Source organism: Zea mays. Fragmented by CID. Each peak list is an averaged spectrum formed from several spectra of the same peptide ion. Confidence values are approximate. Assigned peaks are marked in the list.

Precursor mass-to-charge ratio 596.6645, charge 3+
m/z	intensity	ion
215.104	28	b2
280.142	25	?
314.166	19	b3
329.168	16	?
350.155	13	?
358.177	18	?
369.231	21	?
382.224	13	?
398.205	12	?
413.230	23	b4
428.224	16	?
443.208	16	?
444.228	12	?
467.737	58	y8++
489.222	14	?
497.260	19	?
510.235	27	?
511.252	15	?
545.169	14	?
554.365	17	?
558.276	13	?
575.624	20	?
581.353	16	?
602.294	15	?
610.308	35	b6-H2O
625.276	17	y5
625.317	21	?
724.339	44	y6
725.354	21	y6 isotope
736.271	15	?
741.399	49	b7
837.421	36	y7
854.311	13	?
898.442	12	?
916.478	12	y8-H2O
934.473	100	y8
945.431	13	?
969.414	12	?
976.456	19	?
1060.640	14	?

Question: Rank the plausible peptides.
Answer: VDVVQSLLPLVDSFEK
Assignment confidence: near certain
Other contenders: none in contention

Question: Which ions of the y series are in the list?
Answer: y5, y6, y7 and y8.

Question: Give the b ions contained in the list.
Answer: b2, b3, b4 and b7.